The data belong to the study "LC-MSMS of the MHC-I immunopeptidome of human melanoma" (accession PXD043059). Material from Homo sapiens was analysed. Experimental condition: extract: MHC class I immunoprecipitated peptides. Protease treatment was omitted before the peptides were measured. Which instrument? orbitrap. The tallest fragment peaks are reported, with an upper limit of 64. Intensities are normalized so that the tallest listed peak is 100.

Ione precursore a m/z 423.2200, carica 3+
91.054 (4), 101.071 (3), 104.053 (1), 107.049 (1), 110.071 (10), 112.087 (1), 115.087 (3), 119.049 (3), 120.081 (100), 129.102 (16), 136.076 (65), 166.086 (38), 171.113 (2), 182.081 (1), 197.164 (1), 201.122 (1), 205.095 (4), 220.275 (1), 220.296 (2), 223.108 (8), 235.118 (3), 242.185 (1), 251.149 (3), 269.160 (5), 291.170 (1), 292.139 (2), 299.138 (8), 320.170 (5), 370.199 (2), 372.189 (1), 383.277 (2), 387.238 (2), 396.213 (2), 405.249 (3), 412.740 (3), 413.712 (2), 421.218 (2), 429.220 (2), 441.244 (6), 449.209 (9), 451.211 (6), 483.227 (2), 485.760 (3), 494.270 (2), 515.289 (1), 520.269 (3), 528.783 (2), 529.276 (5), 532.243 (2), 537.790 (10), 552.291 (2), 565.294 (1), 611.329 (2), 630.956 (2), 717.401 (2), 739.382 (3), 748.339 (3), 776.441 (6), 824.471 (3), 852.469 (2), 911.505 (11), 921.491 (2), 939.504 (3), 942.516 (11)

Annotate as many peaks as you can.
101.071 Imm-Q, 112.087 Imm-R-NH3, 120.081 Imm-F, 136.076 Imm-Y, 166.086 y1, 201.122 LS internal, 299.138 a2, 320.170 YR internal, 370.199 b5^2+, 483.227 b3, 529.276 y4, 611.329 b4, 739.382 b5, 824.471 a6, 852.469 b6, 911.505 a7, 921.491 b7-H2O, 939.504 b7

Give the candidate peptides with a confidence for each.
  YYRKQLSYF (confident)

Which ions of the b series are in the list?
b3, b4, b5, b6 and b7.

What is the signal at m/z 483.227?
m/z 483.227 corresponds to b3, i.e. the first 3 residues (YYR), charge 1+.

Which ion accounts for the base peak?
You are looking at Imm-F at m/z 120.081, which corresponds to the immonium ion of phenylalanine.

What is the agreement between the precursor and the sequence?
That is an error of -1.2 ppm, since the calculated m/z is 423.2205.